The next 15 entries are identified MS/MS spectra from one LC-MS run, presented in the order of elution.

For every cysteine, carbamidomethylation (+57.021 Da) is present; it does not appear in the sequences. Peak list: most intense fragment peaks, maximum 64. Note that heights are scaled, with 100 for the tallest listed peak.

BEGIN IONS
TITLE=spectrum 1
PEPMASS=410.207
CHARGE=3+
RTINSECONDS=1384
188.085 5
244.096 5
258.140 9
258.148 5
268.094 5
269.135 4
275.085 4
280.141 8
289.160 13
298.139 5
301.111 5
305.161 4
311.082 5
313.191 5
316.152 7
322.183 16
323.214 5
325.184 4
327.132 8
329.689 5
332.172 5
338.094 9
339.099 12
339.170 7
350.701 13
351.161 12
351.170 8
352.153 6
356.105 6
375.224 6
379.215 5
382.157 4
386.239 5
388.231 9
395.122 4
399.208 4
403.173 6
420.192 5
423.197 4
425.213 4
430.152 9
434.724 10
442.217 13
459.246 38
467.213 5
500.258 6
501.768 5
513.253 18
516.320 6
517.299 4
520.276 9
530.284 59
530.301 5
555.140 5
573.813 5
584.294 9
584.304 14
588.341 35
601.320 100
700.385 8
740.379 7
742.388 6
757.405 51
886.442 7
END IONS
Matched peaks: y2 +FR = 322.18, y3 +H = 459.25, y4 +A = 530.28, y5 +A = 601.32, y6 +V = 700.39, y6++ = 350.70, y7 +G = 757.41, y7++ = 379.22, y8 +E = 886.44, y9+++ +E = 339.17, y2-NH3 = 305.16, y3-NH3 = 442.22, y4-NH3 = 513.25, y5-NH3 = 584.29, y7-NH3 = 740.38, y8-H2O++ = 434.72, int(AAH) = 280.14
Call: VNEEGVAAHFR
Match confidence: very high
Competing matches: n/a
Species: Caulobacter vibrioides
Residues the ladder does not order: V1-N2, F10-R11

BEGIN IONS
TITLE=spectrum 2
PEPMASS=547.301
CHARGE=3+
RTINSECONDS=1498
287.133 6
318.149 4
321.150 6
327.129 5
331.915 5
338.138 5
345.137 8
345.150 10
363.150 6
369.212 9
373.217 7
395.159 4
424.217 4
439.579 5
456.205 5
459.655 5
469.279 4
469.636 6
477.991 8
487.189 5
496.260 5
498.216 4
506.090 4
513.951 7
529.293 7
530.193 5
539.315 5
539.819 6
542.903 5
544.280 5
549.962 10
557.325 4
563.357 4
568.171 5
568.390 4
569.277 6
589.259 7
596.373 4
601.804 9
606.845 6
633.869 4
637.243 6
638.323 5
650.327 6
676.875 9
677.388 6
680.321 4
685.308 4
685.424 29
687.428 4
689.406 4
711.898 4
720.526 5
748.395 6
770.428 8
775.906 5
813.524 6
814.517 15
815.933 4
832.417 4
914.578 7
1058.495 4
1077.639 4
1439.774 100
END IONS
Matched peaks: y7 = 685.42, y8 +K = 813.52, y9 +T = 914.58, y10 +Y = 1077.64, y10++ = 539.32, y13++ +SST = 676.88, y14 +S = 1439.77, int(SSST) = 363.15, int(PSLA) = 369.21, y10++ isotope = 539.82
Call: TVSSSTYTKPSLAVAK
Match confidence: high
Competing matches: n/a
Species: Caulobacter vibrioides
Residues the ladder does not order: T1-V2, S4-T6, P10-K16

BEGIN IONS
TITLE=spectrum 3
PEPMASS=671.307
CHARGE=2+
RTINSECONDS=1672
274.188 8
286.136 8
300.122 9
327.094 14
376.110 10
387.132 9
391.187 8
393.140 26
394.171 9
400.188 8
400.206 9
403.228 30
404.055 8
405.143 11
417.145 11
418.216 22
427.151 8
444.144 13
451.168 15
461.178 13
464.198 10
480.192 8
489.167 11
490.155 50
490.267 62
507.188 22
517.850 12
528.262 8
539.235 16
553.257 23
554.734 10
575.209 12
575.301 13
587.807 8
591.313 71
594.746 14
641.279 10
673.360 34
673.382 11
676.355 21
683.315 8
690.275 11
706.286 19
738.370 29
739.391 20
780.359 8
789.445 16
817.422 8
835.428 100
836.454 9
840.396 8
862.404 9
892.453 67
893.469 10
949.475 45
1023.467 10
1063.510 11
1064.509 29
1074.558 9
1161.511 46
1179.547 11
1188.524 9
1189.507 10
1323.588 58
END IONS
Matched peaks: y2 +VR = 274.19, y3 +E = 403.23, y4 +S = 490.27, y5 +T = 591.31, y6 +F = 738.37, y7 +P = 835.43, y7++ = 418.22, y8 +G = 892.45, y9 +G = 949.48, y10 +N = 1063.51, b3 +YDN = 393.14, b5 +GG = 507.19, y7-H2O = 817.42, y11-NH3 = 1161.51, b3-NH3 = 376.11, b5-H2O = 489.17, b5-NH3 = 490.16
Call: YDNGGPFTSEVR
Match confidence: very high
Competing matches: n/a
Species: Caulobacter vibrioides
Residues the ladder does not order: Y1-D2, V11-R12

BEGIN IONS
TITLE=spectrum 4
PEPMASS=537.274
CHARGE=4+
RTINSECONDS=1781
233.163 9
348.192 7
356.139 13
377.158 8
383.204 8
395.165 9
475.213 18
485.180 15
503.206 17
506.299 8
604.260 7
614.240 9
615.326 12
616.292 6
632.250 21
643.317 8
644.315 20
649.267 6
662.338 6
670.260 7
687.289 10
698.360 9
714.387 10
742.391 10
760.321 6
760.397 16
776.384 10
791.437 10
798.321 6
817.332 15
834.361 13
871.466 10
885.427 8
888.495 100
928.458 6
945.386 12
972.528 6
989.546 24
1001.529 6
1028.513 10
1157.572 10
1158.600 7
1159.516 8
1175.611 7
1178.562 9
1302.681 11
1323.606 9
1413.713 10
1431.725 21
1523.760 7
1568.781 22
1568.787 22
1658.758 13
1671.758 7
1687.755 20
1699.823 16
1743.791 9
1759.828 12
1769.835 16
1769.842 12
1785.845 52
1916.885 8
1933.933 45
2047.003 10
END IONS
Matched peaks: y4 = 506.30, y6 +ER = 791.44, y7 +P = 888.50, y8 +T = 989.55, y11 +QGQ = 1302.68, y12 +E = 1431.73, y13 +H = 1568.78, y14 +M = 1699.82, y16 +FS = 1933.93, y17 +L = 2047.00, y7-NH3 = 871.47, y8-NH3 = 972.53, y12-H2O = 1413.71, y13-NH3++ = 776.38, y15-NH3 = 1769.84, y15-NH3++ = 885.43, y16-NH3 = 1916.89, int(LFS) = 348.19, int(SMH) = 356.14, int(HEQ-H2O) = 377.16, int(PER) = 383.20, int(HEQ) = 395.17, int(SMHE) = 485.18, int(FSMH) = 503.21, int(PERPY) = 643.32, int(PERPYV) = 742.39
Call: VLFSMHEQGQTPERPYVK
Match confidence: very high
Competing matches: n/a
Species: Caulobacter vibrioides
Residues the ladder does not order: F3-S4, Q8-Q10, E13-R14, P15-K18

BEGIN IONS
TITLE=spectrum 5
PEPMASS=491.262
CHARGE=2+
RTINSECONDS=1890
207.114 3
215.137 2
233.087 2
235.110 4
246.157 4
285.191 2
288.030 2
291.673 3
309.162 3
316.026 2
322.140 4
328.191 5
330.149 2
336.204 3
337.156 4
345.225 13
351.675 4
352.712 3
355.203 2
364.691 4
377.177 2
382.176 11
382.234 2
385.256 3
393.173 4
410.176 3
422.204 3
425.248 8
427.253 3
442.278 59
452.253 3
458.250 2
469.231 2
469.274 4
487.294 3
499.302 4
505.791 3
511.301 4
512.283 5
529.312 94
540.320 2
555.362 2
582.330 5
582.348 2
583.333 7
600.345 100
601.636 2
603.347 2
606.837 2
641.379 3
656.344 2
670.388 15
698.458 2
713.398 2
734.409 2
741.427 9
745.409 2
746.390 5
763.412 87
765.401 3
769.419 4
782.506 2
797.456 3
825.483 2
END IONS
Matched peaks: y3 +LGR = 345.23, y4 +P = 442.28, y5 +S = 529.31, y6 +A = 600.35, y7 +Y = 763.41, b3 +AFY = 382.18, y4-NH3 = 425.25, y5-H2O = 511.30, y5-NH3 = 512.28, y6-H2O = 582.33, y6-H2O++ = 291.67, y7-H2O = 745.41, y7-NH3 = 746.39, int(YA-CO) = 207.11, int(YA) = 235.11, int(YAS) = 322.14
Call: AFYASPLGR
Match confidence: very high
Competing matches: n/a
Species: Caulobacter vibrioides
Residues the ladder does not order: A1-F2, L7-R9

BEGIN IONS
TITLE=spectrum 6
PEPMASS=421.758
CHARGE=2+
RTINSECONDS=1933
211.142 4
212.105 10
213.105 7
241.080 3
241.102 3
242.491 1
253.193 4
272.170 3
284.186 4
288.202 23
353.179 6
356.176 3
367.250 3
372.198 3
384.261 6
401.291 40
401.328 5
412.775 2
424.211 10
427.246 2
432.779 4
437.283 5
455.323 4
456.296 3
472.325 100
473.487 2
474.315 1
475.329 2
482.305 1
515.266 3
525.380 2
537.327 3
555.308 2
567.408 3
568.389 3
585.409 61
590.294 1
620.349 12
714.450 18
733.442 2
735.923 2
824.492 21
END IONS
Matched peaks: y2 +LR = 288.20, y3 +L = 401.29, y4 +A = 472.33, y5 +I = 585.41, y6 +E = 714.45, b5 = 555.31, y3-NH3 = 384.26, b2-NH3 = 241.08, b3-H2O = 353.18
Call: QEIALLR
Match confidence: very high
Competing matches: n/a
Species: Caulobacter vibrioides
Residues the ladder does not order: L6-R7

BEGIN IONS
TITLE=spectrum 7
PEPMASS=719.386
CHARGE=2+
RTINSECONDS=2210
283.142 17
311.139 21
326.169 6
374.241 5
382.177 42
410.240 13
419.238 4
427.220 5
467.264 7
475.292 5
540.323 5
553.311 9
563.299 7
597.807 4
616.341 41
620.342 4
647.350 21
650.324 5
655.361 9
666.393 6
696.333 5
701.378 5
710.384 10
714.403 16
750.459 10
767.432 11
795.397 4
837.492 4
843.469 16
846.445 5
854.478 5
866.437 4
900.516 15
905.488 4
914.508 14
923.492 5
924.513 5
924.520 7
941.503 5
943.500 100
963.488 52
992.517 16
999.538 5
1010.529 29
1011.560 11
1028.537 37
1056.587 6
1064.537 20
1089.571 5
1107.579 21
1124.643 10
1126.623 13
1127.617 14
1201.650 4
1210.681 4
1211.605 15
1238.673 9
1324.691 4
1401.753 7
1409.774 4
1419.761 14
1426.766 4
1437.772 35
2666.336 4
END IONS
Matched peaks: y6 = 696.33, y7 +V = 795.40, y8 +A = 866.44, y9 +P = 963.49, y10 +T = 1064.54, y11 +F = 1211.61, y12 +L = 1324.69, b3 +ILF = 374.24, b4 +T = 475.29, precursor-H2O++ = 710.38
Call: ILFTPAVNYNTGK
Match confidence: high
Competing matches: n/a
Species: Caulobacter vibrioides
Residues the ladder does not order: N8-K13
Likely co-fragmented peptide: IARPDLTSSSPIAQVGAAELR, 3+, precursor 718.06. Ions: b5 = 553.31, y6 = 616.34, b6 = 666.39, y8 = 843.47, b8 = 854.48, y9 = 914.51, b9 = 941.50, b10 = 1028.54, y11 = 1124.64, b12 = 1238.67, b14 = 1437.77

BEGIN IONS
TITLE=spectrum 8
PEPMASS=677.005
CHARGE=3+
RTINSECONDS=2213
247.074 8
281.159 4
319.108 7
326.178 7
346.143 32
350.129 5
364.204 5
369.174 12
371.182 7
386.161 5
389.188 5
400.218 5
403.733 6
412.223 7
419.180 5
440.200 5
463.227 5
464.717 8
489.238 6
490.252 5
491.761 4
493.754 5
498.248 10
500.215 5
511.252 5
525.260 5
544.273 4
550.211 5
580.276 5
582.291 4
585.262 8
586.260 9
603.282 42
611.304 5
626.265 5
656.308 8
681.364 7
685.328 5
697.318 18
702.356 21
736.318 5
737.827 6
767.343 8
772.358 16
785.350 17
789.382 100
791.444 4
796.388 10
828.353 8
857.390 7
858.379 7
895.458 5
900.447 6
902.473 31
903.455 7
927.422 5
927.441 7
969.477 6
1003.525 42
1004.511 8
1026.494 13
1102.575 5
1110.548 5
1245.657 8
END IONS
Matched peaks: y4 = 489.24, y5 +N = 603.28, y6 +V = 702.36, y7 +S = 789.38, y8 +L = 902.47, y9 +T = 1003.53, y10 +V = 1102.58, b3 +VMD = 346.14, b6 +APA = 585.26, b7 +A = 656.31, b8 +E = 785.35, b10 +AA = 927.42, b11 +V = 1026.49, y5-NH3 = 586.26, y6-NH3 = 685.33, y7-NH3 = 772.36, y9-NH3++ = 493.75, b8-H2O = 767.34, int(MD) = 247.07, int(PAAE) = 369.17, int(PAAEAA) = 511.25
Call: VMDAPAAEAAVTLSVNGQER
Match confidence: very high
Competing matches: n/a
Species: Caulobacter vibrioides
Residues the ladder does not order: V1-D3, A4-A6, G17-R20

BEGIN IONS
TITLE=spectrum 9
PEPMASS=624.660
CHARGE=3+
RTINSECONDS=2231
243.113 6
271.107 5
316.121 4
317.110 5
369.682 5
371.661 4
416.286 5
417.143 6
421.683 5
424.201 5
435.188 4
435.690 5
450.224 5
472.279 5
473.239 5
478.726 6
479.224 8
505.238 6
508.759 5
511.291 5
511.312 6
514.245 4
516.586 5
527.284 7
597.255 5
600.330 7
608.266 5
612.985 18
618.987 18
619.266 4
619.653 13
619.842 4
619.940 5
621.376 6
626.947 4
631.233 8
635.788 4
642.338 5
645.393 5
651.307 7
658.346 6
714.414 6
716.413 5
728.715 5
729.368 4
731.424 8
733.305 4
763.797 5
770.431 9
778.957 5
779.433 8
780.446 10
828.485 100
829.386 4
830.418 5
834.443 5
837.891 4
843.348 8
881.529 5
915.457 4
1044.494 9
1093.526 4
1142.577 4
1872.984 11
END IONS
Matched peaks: y4 = 416.29, y7 +SLD = 731.42, y8 +P = 828.49, y12++ = 621.38, y14++ +GE = 714.41, b5 = 631.23, b9 = 1044.49, y15-NH3++ = 770.43, y16-H2O++ = 834.44, b6-NH3++ = 371.66, b7-NH3 = 843.35, b7-H2O++ = 421.68, b8-NH3++ = 478.73, b9-NH3++ = 514.25, precursor-NH3+++ = 618.99, int(EKTL) = 472.28
Call: WEEGEKTLAPSLDLVGK
Match confidence: high
Competing matches: n/a
Species: Caulobacter vibrioides
Residues the ladder does not order: W1-E3, G4-E5, K6-A9, S11-D13, L14-K17

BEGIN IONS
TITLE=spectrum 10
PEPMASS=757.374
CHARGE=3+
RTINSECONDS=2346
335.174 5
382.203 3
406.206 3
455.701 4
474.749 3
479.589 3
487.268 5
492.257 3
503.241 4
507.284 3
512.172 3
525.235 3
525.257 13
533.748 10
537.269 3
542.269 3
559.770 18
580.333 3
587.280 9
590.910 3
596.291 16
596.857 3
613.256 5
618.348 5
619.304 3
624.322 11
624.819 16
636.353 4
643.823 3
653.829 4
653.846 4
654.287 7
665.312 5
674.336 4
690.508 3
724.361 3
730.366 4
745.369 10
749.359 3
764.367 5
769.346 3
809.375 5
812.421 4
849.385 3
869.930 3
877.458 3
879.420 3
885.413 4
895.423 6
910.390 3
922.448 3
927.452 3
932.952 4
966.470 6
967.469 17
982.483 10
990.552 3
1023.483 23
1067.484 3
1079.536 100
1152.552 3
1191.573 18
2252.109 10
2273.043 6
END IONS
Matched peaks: y3 +MGK = 335.17, y6 +CVA = 665.31, y9 +GLF = 982.48, y10 +P = 1079.54, y12++ +PA = 624.32, b10 = 895.42, b11 +A = 966.47, b12 +G = 1023.48, b14 +PA = 1191.57, b14++ = 596.29, b20++ = 932.95, y17-NH3++ = 809.38, b12-H2O++ = 503.24, b14-H2O++ = 587.28, int(PGLFCV) = 674.34, y12++ isotope = 624.82
Call: GALTHVGDGSAGPAPGLFCVAMGK
Match confidence: high
Competing matches: n/a
Species: Caulobacter vibrioides
Residues the ladder does not order: G1-S10, P13-A14, G16-F18, C19-V20, M22-K24

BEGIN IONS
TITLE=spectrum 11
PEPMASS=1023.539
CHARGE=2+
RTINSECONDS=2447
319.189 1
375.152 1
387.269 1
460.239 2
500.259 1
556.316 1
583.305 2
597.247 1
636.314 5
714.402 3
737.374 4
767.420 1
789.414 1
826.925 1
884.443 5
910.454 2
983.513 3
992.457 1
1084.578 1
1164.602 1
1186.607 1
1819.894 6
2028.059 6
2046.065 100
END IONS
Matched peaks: y6 = 636.31, y7 +T = 737.37, y8 +F = 884.44, y9 +V = 983.51, y17 = 1819.89, y17++ = 910.45, b7 = 714.40, b6-H2O = 583.31, precursor = 2046.07
Call: LITGESLFTTVFTHHGTGK
Match confidence: high
Competing matches: n/a
Species: Caulobacter vibrioides
Residues the ladder does not order: T3-L7, F8-T10, H14-K19

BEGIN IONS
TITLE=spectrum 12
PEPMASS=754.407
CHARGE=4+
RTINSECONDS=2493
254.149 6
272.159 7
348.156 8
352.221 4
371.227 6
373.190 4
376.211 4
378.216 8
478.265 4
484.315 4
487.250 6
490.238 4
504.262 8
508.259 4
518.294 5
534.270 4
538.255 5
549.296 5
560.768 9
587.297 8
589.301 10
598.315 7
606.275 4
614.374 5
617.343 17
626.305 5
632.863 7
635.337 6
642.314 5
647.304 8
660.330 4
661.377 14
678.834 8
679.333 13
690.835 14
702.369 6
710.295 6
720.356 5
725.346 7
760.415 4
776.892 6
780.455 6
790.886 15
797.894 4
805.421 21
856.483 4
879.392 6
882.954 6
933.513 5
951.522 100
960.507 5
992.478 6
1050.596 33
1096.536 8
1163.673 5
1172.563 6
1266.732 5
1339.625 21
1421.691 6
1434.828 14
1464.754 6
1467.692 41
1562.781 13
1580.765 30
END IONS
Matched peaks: y9 = 951.52, y10 +V = 1050.60, y11 +I = 1163.67, y12++ +T = 632.86, y13++ +G = 661.38, y14 +I = 1434.83, b3 +SPY = 348.16, b5 +LQ = 589.30, b6 +A = 660.33, b10 = 1096.54, b13 +GGE = 1339.63, b14 +Q = 1467.69, b15 +L = 1580.77, b15++ = 790.89, y3-NH3 = 272.16, y5-H2O = 487.25, y9-H2O = 933.51, b6-H2O = 642.31, b14-H2O++ = 725.35, int(GTIV) = 371.23
Call: SPYLQAVHAEGGEQLIGTIVPVHIESAAK
Match confidence: high
Competing matches: n/a
Species: Caulobacter vibrioides
Residues the ladder does not order: S1-Y3, L4-Q5, V7-E10, G11-E13, P21-K29

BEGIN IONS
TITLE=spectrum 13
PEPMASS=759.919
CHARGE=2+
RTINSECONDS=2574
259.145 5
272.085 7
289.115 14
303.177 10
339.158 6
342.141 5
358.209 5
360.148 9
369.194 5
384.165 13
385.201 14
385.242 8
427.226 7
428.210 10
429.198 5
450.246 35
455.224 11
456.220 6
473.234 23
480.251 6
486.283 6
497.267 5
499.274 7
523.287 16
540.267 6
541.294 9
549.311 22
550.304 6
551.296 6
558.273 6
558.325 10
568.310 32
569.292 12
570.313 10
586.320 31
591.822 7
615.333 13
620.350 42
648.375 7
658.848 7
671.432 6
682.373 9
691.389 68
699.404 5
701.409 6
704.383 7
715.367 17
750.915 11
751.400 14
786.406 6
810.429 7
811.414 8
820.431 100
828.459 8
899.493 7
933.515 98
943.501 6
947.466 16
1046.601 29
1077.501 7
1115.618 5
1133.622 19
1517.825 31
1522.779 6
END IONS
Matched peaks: y3 +GAR = 303.18, y4 +F = 450.25, y5 +V = 549.31, y6 +A = 620.35, y7 +A = 691.39, y8 +E = 820.43, y9 +L = 933.52, y10 +L = 1046.60, y11 +S = 1133.62, b5 = 473.23, b6 +L = 586.32, b7 +L = 699.40, b9 +EA = 899.49, y11-H2O = 1115.62, y12-H2O++ = 615.33, y13-H2O++ = 658.85, b5-H2O = 455.22, b6-H2O = 568.31, b6-NH3 = 569.29, b7-NH3 = 682.37, b8-H2O = 810.43, b8-NH3 = 811.41, a6 = 558.33, precursor-H2O++ = 750.92, precursor-NH3++ = 751.40, int(SNS) = 289.12, int(ASNS) = 360.15
Call: LASNSLLEAAVFGAR
Match confidence: very high
Competing matches: n/a
Species: Caulobacter vibrioides
Residues the ladder does not order: L1-N4, G13-R15

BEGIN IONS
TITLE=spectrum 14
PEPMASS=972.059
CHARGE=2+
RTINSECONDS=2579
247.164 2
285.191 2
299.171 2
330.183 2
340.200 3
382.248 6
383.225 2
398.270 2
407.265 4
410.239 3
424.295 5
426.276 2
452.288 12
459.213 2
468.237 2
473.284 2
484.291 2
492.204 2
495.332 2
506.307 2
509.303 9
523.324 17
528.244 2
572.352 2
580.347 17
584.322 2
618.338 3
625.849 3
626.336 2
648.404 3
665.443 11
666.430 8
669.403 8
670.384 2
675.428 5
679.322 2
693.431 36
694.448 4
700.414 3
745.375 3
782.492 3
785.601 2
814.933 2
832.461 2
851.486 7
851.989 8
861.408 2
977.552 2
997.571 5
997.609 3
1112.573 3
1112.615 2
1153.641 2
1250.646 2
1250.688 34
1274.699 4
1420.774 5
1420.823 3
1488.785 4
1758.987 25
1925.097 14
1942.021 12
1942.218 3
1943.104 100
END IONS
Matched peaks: y5 = 473.28, y6 +V = 572.35, y7 +P = 669.40, y8 +L = 782.49, y11++ +GGA = 484.29, y13 +EG = 1153.64, y14 +P = 1250.69, y14++ = 625.85, y19++ = 851.49, y20 +G = 1758.99, b5 = 452.29, b6 +A = 523.32, b7 +G = 580.35, b8 +L = 693.43, b15 = 1274.70, b8-H2O = 675.43, a5 = 424.30, a6 = 495.33, precursor = 1943.10, int(GGAL) = 299.17, y19++ isotope = 851.99
Call: ALGPLAGLPEGGGALPVAGVAR
Match confidence: very high
Competing matches: n/a
Species: Caulobacter vibrioides
Residues the ladder does not order: A1-L2, P4-L5, E10-G11, G12-A14, A18-R22
Likely co-fragmented peptide: VSLGVQTFDPTVQALVNR, 2+, precursor 972.53. Ions: y6 = 700.41, b8 = 832.46, y10 = 1112.62, y13 = 1488.79

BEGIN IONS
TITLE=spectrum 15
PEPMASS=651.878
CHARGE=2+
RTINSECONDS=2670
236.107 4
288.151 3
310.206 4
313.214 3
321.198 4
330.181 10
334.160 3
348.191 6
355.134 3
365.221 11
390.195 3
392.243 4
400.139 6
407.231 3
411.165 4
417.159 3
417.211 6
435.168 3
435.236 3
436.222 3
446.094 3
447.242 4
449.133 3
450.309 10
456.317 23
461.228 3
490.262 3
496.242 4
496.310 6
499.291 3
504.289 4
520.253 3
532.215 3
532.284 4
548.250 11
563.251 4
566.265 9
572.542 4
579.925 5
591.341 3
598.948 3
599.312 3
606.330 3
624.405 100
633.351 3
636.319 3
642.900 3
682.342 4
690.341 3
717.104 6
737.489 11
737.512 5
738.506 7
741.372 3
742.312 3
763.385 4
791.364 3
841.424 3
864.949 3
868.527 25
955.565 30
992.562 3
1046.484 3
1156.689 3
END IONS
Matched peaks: y4 = 456.32, y6 +PA = 624.41, y7 +I = 737.49, y8 +M = 868.53, y9 +S = 955.57, b3 +FSI = 348.19, b5 +SM = 566.27, b3-H2O = 330.18, b4-H2O = 417.21, b5-H2O = 548.25, int(PAPV) = 365.22
Call: FSISMIPAPVLK
Match confidence: high
Competing matches: n/a
Species: Caulobacter vibrioides
Residues the ladder does not order: F1-I3, P7-A8, P9-K12

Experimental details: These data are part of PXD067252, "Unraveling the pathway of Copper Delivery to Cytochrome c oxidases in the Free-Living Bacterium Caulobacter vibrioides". Organism(s): Caulobacter vibrioides NA1000. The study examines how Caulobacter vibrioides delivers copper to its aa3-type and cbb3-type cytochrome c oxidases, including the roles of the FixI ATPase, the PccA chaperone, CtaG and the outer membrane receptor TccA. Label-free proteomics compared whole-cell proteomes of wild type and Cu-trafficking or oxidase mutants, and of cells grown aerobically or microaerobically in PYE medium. Experimental condition: strain: NA1000; material: whole cells. The digest was prepared with trypsin. Spectra from timsTOF Pro.